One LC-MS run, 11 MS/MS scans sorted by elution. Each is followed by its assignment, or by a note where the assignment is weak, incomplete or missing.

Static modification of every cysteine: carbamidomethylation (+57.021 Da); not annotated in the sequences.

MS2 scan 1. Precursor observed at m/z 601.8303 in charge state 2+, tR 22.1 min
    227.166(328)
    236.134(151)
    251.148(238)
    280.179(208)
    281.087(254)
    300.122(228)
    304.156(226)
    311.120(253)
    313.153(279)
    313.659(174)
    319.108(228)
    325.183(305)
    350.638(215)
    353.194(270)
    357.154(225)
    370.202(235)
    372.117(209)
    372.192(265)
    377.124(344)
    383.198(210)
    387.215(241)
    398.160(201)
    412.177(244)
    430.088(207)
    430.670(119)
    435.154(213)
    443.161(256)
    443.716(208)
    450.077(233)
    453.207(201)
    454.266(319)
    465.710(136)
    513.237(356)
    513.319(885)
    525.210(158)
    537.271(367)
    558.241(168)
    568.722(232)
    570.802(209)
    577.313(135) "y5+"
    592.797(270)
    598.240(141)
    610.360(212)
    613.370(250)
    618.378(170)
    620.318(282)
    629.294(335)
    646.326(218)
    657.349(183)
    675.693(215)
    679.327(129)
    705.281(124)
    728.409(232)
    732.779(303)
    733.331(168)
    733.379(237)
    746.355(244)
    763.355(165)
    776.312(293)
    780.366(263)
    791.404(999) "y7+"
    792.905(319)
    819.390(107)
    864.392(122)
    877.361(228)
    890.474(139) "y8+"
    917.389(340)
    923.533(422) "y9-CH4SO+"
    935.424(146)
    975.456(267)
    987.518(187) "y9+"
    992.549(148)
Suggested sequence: KSPVVDGVVM[Oxidation]R (confidence 65%); something unlisted (confidence 35%)

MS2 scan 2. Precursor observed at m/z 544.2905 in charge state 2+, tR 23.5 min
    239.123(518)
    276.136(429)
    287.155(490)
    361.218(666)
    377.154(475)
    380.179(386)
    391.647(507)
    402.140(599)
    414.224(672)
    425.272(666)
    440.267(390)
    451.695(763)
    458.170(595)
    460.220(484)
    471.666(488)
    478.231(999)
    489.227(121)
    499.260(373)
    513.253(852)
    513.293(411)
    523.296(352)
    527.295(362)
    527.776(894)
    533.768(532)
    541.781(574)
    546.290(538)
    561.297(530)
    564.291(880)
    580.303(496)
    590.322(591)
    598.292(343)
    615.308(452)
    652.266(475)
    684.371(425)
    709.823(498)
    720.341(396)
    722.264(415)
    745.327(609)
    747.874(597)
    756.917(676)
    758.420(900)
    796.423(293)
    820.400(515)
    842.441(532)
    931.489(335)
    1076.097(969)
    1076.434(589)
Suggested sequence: no reliable match

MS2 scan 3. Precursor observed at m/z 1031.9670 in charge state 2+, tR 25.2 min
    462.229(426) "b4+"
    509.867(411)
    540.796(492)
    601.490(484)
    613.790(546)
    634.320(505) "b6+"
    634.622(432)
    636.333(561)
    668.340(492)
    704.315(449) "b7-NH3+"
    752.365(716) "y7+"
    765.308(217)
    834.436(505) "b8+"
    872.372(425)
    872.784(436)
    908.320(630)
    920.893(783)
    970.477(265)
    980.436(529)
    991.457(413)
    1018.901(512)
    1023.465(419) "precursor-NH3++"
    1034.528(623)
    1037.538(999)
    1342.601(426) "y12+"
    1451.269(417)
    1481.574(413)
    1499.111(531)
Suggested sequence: YVAQTASLSENM[Oxidation]STSSSQR (confidence 55%); something unlisted (confidence 45%)

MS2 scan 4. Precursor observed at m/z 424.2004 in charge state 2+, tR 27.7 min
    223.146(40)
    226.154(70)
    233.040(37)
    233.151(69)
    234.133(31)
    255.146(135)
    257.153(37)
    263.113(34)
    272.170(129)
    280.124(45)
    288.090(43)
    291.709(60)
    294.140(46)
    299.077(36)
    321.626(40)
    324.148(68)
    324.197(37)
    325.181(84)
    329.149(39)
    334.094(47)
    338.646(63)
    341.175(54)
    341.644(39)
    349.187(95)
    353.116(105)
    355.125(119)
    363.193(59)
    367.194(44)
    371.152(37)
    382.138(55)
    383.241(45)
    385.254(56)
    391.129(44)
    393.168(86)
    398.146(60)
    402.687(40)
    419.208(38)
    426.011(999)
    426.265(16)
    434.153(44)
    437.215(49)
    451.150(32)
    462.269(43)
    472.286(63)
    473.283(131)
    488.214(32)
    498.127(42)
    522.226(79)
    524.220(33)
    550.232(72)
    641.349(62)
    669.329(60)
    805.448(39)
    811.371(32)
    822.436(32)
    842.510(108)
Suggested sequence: none found

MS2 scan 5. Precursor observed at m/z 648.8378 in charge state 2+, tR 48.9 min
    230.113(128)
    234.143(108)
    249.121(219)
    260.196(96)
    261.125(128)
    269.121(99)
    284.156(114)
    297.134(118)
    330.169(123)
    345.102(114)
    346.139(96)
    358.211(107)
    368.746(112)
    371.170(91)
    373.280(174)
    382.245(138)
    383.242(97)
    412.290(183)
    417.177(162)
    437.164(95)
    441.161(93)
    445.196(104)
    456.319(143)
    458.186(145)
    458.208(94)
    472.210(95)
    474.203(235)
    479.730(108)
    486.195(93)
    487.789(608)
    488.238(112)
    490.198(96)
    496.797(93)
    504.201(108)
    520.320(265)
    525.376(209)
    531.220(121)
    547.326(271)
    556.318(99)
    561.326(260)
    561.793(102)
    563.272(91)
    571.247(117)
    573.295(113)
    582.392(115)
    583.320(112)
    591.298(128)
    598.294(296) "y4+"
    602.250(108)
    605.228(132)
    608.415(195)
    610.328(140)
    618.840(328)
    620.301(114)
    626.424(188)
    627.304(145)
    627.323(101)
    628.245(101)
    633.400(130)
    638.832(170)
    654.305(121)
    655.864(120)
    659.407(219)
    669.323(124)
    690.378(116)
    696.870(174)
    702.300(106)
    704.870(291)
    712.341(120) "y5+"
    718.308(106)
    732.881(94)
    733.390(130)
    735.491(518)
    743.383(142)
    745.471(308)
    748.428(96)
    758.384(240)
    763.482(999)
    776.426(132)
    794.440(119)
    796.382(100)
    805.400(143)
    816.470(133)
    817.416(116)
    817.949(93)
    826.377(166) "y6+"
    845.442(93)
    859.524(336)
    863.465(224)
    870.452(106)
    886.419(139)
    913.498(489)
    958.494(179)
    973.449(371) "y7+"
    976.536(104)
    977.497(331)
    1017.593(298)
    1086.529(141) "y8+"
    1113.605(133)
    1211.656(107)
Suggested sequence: LPLFNNPYYR (confidence 90%)
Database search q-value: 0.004

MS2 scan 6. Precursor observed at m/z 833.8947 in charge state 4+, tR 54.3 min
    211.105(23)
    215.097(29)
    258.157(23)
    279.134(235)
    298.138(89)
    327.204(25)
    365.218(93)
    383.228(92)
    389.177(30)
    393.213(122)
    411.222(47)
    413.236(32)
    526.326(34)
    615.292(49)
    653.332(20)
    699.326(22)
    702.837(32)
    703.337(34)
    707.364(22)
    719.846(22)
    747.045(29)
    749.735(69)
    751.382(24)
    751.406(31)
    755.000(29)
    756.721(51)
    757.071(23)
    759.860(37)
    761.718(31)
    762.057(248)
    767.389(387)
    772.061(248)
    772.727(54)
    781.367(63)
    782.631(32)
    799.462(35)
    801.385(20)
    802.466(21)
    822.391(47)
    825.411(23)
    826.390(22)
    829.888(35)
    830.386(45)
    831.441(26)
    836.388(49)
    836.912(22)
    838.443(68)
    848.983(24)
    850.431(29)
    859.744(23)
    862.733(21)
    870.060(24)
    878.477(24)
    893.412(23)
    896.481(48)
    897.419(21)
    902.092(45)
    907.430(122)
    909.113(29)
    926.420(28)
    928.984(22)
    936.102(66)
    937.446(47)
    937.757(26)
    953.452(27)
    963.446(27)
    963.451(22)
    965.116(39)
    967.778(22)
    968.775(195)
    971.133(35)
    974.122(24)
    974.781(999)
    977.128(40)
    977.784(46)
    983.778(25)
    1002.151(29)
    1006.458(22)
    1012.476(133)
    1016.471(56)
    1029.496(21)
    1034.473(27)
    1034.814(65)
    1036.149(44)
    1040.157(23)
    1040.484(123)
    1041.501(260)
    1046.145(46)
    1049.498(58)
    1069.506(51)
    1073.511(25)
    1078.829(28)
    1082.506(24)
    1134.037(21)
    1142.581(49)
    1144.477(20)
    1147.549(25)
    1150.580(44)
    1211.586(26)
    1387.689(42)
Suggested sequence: unassigned

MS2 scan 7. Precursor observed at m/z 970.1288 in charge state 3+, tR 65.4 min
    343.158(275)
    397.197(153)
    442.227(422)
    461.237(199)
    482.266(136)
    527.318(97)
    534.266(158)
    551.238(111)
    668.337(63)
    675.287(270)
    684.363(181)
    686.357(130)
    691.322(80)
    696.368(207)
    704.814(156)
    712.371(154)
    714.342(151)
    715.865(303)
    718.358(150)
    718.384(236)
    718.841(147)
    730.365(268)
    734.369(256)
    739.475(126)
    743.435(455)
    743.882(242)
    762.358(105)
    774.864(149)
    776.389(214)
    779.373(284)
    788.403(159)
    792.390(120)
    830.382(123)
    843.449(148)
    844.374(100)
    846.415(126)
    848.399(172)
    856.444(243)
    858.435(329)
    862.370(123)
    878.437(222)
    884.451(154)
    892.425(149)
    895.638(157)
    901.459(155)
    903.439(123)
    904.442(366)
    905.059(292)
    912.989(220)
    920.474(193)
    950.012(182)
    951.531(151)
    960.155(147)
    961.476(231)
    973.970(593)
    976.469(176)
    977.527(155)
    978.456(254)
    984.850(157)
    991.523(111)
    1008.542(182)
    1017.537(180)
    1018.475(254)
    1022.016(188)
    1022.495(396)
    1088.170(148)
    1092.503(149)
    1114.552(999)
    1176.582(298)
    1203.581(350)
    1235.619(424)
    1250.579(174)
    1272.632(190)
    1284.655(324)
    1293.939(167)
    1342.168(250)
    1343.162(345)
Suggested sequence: unidentified

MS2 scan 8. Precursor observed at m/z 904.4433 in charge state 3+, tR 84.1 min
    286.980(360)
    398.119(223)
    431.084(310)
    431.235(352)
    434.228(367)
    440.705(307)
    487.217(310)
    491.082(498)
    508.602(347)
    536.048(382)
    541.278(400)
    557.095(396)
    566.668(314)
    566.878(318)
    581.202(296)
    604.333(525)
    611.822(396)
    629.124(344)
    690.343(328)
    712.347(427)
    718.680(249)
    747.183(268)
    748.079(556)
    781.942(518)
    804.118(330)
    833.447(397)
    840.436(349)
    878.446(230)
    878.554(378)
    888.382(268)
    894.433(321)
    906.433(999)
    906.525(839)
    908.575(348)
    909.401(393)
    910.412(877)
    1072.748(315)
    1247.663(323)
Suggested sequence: unassigned

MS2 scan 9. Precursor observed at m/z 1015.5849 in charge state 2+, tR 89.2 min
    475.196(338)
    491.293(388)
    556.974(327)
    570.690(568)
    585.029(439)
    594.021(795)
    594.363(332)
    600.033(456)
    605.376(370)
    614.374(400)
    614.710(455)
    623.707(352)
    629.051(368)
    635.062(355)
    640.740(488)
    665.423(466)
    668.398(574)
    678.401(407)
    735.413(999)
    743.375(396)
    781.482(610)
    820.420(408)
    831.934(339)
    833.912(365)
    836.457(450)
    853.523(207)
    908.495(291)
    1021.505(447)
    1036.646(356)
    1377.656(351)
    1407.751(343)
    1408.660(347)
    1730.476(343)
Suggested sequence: unidentified

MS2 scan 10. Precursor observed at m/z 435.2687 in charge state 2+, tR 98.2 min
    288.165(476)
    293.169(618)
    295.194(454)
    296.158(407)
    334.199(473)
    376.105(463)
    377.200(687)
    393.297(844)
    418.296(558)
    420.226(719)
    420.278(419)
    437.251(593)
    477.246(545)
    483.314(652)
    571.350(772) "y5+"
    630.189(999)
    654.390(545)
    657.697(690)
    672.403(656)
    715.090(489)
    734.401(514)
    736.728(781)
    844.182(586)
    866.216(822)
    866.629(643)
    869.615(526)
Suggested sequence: ARAPQKAK (confidence 55%); something unlisted (confidence 45%)

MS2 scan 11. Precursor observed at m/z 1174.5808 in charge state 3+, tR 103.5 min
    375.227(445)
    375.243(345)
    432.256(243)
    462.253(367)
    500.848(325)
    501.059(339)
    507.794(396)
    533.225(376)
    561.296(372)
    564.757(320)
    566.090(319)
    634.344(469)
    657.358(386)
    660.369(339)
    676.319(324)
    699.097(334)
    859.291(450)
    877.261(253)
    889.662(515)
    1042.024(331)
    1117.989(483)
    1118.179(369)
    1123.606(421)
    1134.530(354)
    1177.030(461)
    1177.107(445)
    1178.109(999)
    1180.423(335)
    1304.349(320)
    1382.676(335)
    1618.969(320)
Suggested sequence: unknown

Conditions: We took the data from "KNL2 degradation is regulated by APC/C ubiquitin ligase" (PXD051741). The sample derives from Arabidopsis thaliana. Sample conditions: extract: IgG bead affinity purification, in-gel tryptic digest. Digest: trypsin. Tandem mass spectra were obtained on maXis.